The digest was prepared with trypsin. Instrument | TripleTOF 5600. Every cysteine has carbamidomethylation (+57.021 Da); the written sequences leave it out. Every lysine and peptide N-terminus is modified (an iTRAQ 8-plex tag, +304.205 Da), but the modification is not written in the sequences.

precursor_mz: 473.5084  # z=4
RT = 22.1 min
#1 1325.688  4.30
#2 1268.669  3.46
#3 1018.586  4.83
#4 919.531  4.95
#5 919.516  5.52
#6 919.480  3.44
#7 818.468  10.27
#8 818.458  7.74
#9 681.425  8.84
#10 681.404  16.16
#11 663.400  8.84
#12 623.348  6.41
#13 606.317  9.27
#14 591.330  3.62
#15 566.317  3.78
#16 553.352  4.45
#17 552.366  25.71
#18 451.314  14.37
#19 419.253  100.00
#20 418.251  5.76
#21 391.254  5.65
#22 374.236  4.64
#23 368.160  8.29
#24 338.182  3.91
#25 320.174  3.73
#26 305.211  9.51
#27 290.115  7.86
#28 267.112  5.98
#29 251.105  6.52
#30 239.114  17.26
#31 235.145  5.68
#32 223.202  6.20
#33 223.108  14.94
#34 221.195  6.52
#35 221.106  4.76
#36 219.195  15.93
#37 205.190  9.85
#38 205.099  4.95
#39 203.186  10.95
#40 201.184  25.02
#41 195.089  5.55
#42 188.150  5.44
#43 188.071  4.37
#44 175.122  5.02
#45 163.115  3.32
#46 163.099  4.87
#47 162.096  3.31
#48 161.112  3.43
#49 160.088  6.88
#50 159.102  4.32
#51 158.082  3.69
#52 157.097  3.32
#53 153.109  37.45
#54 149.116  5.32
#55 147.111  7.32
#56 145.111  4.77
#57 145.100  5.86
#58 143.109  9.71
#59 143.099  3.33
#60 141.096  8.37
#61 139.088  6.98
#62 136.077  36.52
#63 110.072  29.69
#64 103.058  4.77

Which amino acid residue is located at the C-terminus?
K = lysine.

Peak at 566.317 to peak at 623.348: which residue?
The observed gap, 57.031, agrees with the residue mass of glycine (G), 57.021.

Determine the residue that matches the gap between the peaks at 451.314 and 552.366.
Taking the difference yields 101.052, in agreement with threonine (T), residue mass 101.048.

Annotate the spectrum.
110.072 immonium H
136.077 immonium Y
239.114 internal TH
305.211 whole tag
338.182 internal VTH
391.254 a1
419.253 b1
451.314 y1
552.366 y2
566.317 b2
591.330 y7^2
606.317 b3-NH3
623.348 b3
663.400 y3-H2O
681.404 y3
818.468 y4
919.516 y5
1018.586 y6
1268.669 y8
1325.688 y9

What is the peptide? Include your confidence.
NFGSYVTHETK - 99%

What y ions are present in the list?
y1, y2, y3, y4, y5, y6, y7, y8 and y9.